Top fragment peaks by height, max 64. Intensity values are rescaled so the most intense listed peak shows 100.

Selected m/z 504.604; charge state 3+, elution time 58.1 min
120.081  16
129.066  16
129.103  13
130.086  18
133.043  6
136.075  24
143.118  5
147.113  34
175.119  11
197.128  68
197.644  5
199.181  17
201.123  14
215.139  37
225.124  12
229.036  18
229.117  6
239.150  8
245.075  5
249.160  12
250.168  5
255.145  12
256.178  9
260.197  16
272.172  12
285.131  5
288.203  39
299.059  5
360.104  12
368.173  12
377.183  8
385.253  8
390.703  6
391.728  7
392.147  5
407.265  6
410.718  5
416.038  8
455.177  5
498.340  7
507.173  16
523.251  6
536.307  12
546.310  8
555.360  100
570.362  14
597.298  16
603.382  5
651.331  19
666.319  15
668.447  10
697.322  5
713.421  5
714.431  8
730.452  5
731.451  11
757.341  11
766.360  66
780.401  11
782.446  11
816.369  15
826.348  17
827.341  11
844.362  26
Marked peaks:
m/z 175.119: y1 +R
m/z 272.172: y2 +P
m/z 385.253: y3 +L
m/z 498.340: y4 +L
m/z 555.360: y5 +G
m/z 668.447: y6 +I
m/z 256.178: b2 +VR
m/z 597.298: b5 +PED
m/z 844.362: b7 +C[Carbamidomethyl]S
m/z 255.145: y2-NH3
m/z 239.150: b2-NH3
m/z 120.081: b2-NH3++
m/z 826.348: b7-H2O
m/z 827.341: b7-NH3
m/z 816.369: a7
m/z 133.043: immonium C(cam)
Rank 1: VRPEDC[Carbamidomethyl]SIGLLPR
How sure: 99%
Molecular formula: C64H110N20O20S; Intensity explained: 30%; Cleavages seen: 8 of 12; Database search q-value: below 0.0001; Source protein: Receptor-type tyrosine-protein phosphatase T (PTPRT, O14522); Taxon: Homo sapiens; Neutral mass: 1510.790 Da; Order not shown by the fragments: V1-R2, P3-D5, C6-S7

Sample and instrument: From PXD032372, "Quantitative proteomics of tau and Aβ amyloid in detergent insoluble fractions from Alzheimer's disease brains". The sample is from Homo sapiens. Digested with trypsin. Peptides were fragmented with HCD and the spectra were recorded on Orbitrap Eclipse.